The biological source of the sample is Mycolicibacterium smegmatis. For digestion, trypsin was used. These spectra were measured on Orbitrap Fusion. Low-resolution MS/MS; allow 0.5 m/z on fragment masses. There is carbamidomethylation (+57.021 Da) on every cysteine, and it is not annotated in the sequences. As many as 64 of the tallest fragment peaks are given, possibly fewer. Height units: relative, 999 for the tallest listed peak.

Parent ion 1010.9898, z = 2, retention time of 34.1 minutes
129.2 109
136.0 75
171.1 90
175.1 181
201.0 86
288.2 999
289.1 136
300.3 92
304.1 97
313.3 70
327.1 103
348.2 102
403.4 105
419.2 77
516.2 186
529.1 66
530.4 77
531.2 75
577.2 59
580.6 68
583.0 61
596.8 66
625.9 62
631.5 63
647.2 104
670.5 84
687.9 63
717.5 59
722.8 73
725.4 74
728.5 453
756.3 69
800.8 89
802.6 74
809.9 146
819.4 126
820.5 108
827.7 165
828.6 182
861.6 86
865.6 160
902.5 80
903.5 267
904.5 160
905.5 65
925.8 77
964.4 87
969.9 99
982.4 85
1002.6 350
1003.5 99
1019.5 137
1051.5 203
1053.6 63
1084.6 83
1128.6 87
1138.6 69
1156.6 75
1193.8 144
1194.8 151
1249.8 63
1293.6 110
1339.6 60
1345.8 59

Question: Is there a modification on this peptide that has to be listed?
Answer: No modifications to list.

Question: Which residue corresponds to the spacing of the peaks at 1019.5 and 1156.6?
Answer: A gap of 137.1 fits histidine (H), residue mass 137.1.

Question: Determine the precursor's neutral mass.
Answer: Subtract 1.00728 from the m/z and multiply the result by 2: 2019.965 Da.

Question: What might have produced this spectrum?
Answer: VAEFAEEKDHHPDIDIR
Match confidence: 99%
Next best: -

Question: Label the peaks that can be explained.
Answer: 171.1 (b2), 175.1 (y1), 288.2 (y2), 300.3 (b3), 403.4 (y3), 419.2 (a4), 516.2 (y4), 631.5 (y5), 647.2 (b6), 687.9 (y11 2+), 728.5 (y6), 809.9 (b14 2+), 861.6 (y14 2+), 865.6 (y7), 1002.6 (y8), 1003.5 (y8 13C), 1019.5 (b9), 1128.6 (a10), 1138.6 (b10-H2O), 1156.6 (b10), 1293.6 (b11)

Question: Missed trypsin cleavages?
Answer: Missed cleavage count: 1; located after K8.